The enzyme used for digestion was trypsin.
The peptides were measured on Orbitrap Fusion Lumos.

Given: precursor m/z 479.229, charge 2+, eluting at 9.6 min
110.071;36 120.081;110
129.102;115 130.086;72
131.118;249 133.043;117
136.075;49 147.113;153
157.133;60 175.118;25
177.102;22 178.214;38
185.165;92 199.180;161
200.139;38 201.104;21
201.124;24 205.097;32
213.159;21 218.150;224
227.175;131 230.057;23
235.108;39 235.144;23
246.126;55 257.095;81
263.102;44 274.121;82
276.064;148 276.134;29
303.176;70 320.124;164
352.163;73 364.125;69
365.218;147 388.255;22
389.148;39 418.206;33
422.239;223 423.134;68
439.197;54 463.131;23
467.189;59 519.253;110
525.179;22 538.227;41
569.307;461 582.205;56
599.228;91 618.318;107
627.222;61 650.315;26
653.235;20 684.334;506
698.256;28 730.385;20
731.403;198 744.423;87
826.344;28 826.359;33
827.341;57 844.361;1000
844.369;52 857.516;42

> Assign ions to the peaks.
{"147.113": "y1", "218.150": "y2", "365.218": "y3", "422.239": "y4", "569.307": "y5", "684.334": "y6", "844.369": "y7", "274.121": "b2", "389.148": "b3", "129.102": "y1-18", "130.086": "y1-17", "200.139": "y2-18", "201.124": "y2-17", "826.359": "y7-18", "827.341": "y7-17", "246.126": "a2", "276.134": "internal-GFA", "320.124": "internal-DFG", "352.163": "internal-FGF", "423.134": "internal-C(+57.02)DF", "467.189": "internal-DFGF", "120.081": "F immonium", "133.043": "C(cam) immonium"}

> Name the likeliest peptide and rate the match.
IC(+57.02)DFGFAK (prob. 0.90); else LC(+57.02)DFGFAK (prob. 0.10)
Likely also present: ILLVTDGAR (2+, m/z 479.29): y1 175.118, b2 227.175, y3 303.176, y4 418.206, y5 519.253, y6 618.318, y7 731.403